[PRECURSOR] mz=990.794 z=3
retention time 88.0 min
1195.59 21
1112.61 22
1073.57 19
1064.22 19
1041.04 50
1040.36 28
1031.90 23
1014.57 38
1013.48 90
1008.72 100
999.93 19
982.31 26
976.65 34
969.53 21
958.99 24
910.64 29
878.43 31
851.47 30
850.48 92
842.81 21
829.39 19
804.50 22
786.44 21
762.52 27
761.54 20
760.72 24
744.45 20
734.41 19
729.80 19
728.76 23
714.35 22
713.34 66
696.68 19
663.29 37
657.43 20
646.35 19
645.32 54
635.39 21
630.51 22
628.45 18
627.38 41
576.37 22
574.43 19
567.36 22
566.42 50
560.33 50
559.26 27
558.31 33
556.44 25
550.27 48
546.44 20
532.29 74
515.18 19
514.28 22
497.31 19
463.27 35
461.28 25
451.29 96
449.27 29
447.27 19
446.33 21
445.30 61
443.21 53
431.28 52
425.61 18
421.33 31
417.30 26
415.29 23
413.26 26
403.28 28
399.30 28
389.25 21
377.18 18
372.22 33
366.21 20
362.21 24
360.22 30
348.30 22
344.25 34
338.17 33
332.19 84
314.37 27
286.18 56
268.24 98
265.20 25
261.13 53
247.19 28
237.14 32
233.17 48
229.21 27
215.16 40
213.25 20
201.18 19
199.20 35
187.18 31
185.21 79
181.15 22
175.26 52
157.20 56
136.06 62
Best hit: SPTYTLVEPYALDNM(+15.99)M(+15.99)VYHFDLYR
Probability: 0.50
Other possibilities: SPTYTLVEPYAIDNM(+15.99)M(+15.99)VYHFDLYR [0.50]
Fragment annotation, taking the likeliest candidate:
451.29,y3
850.48,y6
1013.48,y7
185.21,b2
532.29,b5-H2O
713.34,y5
136.06,immonium Y
157.20,a2 or y1-H2O
286.18,b3
645.32,b6-H2O
175.26,y1
431.28,b4-H2O
566.42,y4
550.27,b5
1014.57,y7 M+1
663.29,b6
338.17,y2
851.47,y6 M+1
449.27,b4
910.64,y14^2
762.52,b7
567.36,y4 M+1
714.35,y5 M+1
630.51,y9^2
1112.61,y8
635.39,a6
744.45,b7-H2O
734.41,a7
646.35,b6-H2O M+1

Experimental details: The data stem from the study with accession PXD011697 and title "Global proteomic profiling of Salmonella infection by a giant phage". The sample material stems from Salmonella phage SPN3US. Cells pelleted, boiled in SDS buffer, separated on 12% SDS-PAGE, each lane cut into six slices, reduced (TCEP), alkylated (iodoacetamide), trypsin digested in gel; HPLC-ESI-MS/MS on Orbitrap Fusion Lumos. Sample details: material: cells; medium: M9CA medium with glucose. Proteolytic enzyme: trypsin. Mass spectrometer: Orbitrap Fusion Lumos. The fragment scans are low resolution (about ±0.5 m/z).